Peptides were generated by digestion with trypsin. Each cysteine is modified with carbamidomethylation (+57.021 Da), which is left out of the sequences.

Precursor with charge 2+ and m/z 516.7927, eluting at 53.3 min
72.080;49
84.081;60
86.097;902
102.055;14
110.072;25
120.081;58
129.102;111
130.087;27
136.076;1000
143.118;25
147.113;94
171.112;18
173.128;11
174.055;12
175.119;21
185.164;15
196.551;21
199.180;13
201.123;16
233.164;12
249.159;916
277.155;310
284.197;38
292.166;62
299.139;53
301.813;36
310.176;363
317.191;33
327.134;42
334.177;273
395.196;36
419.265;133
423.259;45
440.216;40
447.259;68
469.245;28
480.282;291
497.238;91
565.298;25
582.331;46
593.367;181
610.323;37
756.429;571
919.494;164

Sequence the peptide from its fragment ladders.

In neutral form, the 2+ precursor at m/z 516.7927 has a mass of 1031.571 Da.

With water plus a proton (19.018) as the starting point, the y ladder from the C-terminus reads:
y1 147.113: +128.095 = K
y2 310.176: +163.063 = Y
y3 423.259: +113.083 = L/I
y4 480.282: +57.023 = G
y5 593.367: +113.085 = L/I
y6 756.429: +163.062 = Y
y7 919.494: +163.065 = Y
How far from the last y ion to MH+? 113.08 = L/I

b ladder (N-terminus first), start = proton (1.007):
b2 277.155: +276.148 = a gap consistent with L/I + Y
b3 440.216: +163.061 = Y
b5 610.323: +170.107 = a gap consistent with A + V, or G + L/I
Taking water and the last b ion from MH+ leaves 404.24 = residues not identified by this step

The matched sequence, LYYIGIYK, has a theoretical mass of 1031.569 Da. The steps do not tell L from I, so the letters chosen there are not shown by the ladders.

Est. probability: 0.99
Assignments: immonium K-NH3 at 84.08; immonium L/I at 86.10; y1-H2O at 129.10; y1-NH3 at 130.09; immonium Y at 136.08; int IG-CO at 143.12; y1 at 147.11; int IG at 171.11; a2 at 249.16; b2 at 277.16; int IGI at 284.20; y2-H2O at 292.17; int YY-CO at 299.14; y2 at 310.18; int YY at 327.13; int YIG at 334.18; y3 at 423.26; b3 at 440.22; int YIGI at 447.26; y4 at 480.28; int YYIG at 497.24; a5 at 582.33; y5 at 593.37; b5 at 610.32; y6 at 756.43; y7 at 919.49